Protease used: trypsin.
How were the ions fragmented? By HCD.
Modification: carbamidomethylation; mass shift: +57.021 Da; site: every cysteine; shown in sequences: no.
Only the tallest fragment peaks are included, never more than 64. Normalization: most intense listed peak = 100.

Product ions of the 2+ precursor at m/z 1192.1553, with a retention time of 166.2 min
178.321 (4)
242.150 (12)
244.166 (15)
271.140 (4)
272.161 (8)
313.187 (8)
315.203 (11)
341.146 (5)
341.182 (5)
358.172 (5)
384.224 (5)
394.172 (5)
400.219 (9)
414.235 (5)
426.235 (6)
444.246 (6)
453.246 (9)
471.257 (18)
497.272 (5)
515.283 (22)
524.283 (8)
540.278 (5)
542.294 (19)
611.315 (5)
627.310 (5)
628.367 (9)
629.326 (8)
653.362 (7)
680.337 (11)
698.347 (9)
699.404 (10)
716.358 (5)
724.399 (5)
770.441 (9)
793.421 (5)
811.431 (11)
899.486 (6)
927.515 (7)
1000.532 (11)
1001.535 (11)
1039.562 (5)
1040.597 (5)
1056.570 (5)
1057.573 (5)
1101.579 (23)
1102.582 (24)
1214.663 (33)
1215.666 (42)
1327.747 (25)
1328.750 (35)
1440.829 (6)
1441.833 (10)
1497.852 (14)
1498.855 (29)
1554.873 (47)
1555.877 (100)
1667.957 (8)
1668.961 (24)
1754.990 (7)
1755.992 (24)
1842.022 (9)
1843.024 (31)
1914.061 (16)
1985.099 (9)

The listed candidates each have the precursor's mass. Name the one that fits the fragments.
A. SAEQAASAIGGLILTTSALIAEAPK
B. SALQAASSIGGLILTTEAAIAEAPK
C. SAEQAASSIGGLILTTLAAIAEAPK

Option B, SALQAASSIGGLILTTEAAIAEAPK.

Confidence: almost certain
Annotation:
  242.150 int. LQ
  244.166 y2
  271.140 int. QAA
  272.161 b3
  313.187 int. ALQ
  315.203 y3
  358.172 int. QAAS
  384.224 int. ALQA
  400.219 b4
  426.235 y4-H2O
  444.246 y4
  453.246 b5-H2O
  471.257 b5
  497.272 y5-H2O
  515.283 y5
  524.283 b6-H2O
  542.294 b6
  611.315 b7-H2O
  628.367 y6
  629.326 b7
  698.347 b8-H2O
  699.404 y7
  716.358 b8
  770.441 y8
  811.431 b9-H2O
  899.486 y9
  1000.532 y10
  1001.535 y10 isotope
  1056.570 b12
  1057.573 b12 isotope
  1101.579 y11
  1102.582 y11 isotope
  1214.663 y12
  1215.666 y12 isotope
  1327.747 y13
  1328.750 y13 isotope
  1440.829 y14
  1497.852 y15
  1554.873 y16
  1667.957 y17
  1754.990 y18
  1842.022 y19